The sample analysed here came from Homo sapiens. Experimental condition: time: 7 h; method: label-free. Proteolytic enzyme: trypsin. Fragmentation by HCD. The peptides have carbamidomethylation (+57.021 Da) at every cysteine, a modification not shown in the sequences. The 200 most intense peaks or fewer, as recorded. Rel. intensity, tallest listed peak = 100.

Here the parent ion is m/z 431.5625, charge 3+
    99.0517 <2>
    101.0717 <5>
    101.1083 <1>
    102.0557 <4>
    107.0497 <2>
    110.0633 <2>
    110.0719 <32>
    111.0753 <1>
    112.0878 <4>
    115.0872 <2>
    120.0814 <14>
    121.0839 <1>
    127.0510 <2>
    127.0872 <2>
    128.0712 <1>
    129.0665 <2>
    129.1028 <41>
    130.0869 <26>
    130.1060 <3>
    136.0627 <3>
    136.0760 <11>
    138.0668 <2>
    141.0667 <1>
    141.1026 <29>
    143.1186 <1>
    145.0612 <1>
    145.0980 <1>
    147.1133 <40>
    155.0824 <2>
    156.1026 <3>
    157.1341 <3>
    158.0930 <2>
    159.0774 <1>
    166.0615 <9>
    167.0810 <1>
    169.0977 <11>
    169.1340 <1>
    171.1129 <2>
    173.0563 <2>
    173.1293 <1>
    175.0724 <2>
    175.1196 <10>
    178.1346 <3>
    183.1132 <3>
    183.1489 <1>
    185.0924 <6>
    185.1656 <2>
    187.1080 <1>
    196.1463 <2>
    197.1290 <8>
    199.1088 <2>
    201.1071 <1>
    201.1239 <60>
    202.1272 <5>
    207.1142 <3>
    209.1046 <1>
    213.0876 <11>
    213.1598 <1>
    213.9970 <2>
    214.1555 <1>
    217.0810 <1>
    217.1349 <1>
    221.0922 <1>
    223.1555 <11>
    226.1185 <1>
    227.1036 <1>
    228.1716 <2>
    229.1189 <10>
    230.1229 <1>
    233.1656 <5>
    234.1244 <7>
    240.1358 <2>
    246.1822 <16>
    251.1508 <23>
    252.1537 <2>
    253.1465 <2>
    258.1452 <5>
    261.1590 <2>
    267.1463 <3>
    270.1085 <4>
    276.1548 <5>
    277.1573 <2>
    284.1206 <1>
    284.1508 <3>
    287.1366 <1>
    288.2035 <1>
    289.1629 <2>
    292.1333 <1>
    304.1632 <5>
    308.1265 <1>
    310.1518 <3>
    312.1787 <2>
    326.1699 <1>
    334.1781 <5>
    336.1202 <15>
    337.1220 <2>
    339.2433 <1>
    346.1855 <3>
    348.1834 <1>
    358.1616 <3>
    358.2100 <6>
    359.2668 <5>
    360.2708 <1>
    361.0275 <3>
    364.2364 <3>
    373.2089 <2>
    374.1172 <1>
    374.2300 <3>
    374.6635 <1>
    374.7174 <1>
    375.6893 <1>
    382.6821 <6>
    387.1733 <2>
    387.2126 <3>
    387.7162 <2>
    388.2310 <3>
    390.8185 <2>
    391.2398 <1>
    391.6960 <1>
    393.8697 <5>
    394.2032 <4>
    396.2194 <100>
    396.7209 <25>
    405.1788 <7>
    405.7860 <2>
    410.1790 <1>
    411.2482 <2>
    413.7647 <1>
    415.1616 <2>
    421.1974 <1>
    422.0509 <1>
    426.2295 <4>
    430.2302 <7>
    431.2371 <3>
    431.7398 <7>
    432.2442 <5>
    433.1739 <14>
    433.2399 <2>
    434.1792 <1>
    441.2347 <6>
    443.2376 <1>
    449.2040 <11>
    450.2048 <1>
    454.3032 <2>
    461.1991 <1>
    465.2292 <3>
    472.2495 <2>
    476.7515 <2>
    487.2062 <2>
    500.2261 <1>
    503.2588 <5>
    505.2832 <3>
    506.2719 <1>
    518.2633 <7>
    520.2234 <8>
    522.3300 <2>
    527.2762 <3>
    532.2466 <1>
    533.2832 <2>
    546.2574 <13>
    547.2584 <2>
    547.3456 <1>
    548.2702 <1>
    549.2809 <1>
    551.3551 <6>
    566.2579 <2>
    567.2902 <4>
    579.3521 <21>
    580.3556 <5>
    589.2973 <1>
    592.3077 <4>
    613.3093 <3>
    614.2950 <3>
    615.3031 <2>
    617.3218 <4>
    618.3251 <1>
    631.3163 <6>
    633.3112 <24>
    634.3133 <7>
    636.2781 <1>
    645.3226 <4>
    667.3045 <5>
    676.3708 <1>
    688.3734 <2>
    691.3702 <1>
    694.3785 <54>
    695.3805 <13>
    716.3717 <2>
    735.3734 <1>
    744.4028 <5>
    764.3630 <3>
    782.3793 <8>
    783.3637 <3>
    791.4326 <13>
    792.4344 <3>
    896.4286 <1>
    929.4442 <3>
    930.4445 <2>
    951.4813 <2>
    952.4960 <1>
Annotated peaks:
ion	m/z
y1 +K	147.1133
y2 +E	276.1548
y3 +P	373.2089
y3++	187.1080
y5 +HG	567.2902
y5++	284.1508
y7++ +GA	348.1834
y8 +S	782.3793
y8++	391.6960
y9 +F	929.4442
y9++	465.2292
y11+++ +HI	393.8697
b2 +LH	251.1508
b3 +I	364.2364
y1-H2O	129.1028
y1-NH3	130.0869
y2-H2O	258.1452
y5-H2O	549.2809
y8-H2O	764.3630
a2	223.1555
Imm-K	101.1083
Imm-E	102.0557
Imm-H	110.0719
Imm-F	120.0814
Imm-H M+1	111.0753
Imm-F M+1	121.0839
y1-H2O M+1	130.1060
b2 M+1	252.1537
y2 M+1	277.1573
y11+++ M+1	394.2032
y9 M+1	930.4445
Sequence: LHIFSGAHGPEK
Confidence in the match: firm, 99%
Monoisotopic mass: 1291.6673 Da | Error: -1.3 ppm | Bonds covered: 9 of 11 | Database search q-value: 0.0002 | Source protein: Mediator of DNA damage checkpoint protein 1 (MDC1, Q14676) | Species: Homo sapiens | Order taken from the database: G6-A7, H8-G9
Probable co-eluting peptide: APDGYIVK (2+), giving b2 169.0977, y2 246.1822, y3 359.2668, y4 522.3300, y5 579.3521, y6 694.3785, y7 791.4326